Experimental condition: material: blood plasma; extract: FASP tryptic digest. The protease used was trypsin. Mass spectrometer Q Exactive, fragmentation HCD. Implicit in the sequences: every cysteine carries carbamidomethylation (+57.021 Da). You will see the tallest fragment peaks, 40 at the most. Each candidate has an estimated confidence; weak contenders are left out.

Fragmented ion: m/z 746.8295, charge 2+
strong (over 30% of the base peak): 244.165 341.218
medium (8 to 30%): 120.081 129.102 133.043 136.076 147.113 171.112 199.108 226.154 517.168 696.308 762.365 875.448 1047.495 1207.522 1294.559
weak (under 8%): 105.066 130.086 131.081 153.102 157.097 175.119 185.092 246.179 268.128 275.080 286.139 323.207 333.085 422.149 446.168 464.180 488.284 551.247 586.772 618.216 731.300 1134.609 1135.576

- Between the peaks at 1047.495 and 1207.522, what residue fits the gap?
  Difference 160.027, in line with cysteine (C) with carbamidomethylation (residue mass 160.031).

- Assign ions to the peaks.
  m/z 147.113: y1
m/z 244.165: y2
m/z 341.218: y3
m/z 488.284: y4
m/z 762.365: y6
m/z 875.448: y7
m/z 1047.495: y9
m/z 1207.522: y10
m/z 1294.559: y11
m/z 696.308: y12(2+)
m/z 199.108: b2
m/z 286.139: b3
m/z 446.168: b4
m/z 618.216: b6
m/z 731.300: b7
m/z 129.102: y1-18
m/z 130.086: y1-17
m/z 226.154: y2-18
m/z 323.207: y3-18
m/z 268.128: b3-18
m/z 171.112: a2
m/z 157.097: internal PS-28
m/z 185.092: internal PS
m/z 275.080: internal CN
m/z 333.085: internal CGD
m/z 422.149: internal CNF
m/z 517.168: internal PSCGD
m/z 120.081: immonium F
m/z 133.043: immonium C(cam)

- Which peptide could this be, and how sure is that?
  TPSCGDICNFPPK
Conf.: almost certain, 99%

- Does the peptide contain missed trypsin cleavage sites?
  It has none.